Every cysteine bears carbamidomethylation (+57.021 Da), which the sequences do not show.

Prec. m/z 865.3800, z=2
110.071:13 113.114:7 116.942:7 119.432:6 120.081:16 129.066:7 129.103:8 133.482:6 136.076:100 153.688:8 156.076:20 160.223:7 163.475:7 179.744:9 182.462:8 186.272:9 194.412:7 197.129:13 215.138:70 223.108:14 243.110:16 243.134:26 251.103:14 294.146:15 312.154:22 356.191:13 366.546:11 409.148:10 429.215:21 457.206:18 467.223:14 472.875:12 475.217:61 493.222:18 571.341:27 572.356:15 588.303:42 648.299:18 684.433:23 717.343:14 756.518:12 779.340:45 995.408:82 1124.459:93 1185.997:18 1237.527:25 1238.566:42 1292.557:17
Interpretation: EISYLESEMYQ[Deamidated]LSH
Conf.: high
Modifications: deamidation on Q11 | Molecular formula: C76H112N16O28S | Explained intensity: 66% | Bond coverage: 9 of 13 | Protein's organism: Homo sapiens | Residues whose order the peaks leave open: E1-I2, S3-Y4, S7-E8, Y10-Q11
Assigned peaks: imm(H) at 110.071, imm(Y) at 136.076, y1+ at 156.076, a2+ at 215.138, int. SY-CO at 223.108, y2+ at 243.110, b2+ at 243.134, int. SY at 251.103, b3-H2O+ at 312.154, y3+ at 356.191, y4-H2O+ at 467.223, b4-H2O+ at 475.217, b4+ at 493.222, b5-H2O+ at 588.303, y5+ at 648.299, b6-H2O+ at 717.343, y6+ at 779.340, y8+ at 995.408, y9+ at 1124.459, y10+ at 1237.527

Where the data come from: Sample species: Homo sapiens. For these spectra the fragmentation method was HCD.